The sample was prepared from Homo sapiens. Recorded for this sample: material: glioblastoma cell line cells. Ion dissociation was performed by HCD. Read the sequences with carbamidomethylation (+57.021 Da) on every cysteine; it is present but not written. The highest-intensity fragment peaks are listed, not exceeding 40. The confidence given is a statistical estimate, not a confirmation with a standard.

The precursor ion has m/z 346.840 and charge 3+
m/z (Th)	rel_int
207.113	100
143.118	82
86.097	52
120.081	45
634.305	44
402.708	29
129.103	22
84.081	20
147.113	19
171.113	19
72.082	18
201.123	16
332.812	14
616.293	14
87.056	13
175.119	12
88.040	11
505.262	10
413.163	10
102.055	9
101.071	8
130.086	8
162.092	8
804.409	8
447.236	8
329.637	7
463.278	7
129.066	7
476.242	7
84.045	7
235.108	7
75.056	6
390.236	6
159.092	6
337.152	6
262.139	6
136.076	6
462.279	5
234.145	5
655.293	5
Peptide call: SFGIEDKDK
Estimated confidence: 90%
Modified residues: none
Molecular formula: C45H71N11O17
Calculated monoisotopic mass: 1037.5029 Da
Matched intensity: 76%
Protein: DNA repair protein RAD50 (RAD50, Q92878)
Species: Homo sapiens
Measured neutral mass: 1037.498 Da
Peak annotations: {"147.113": "y1", "262.139": "y2", "390.236": "y3", "505.262": "y4", "634.305": "y5", "804.409": "y7", "402.708": "y7++", "476.242": "y8++", "235.108": "b2", "129.103": "y1-H2O", "130.086": "y1-NH3", "616.293": "y5-H2O", "207.113": "a2", "143.118": "int. GI-CO", "171.113": "int. GI", "84.045": "immonium E-H2O", "84.081": "immonium K-NH3", "86.097": "immonium L/I", "88.040": "immonium D", "102.055": "immonium E", "120.081": "immonium F"}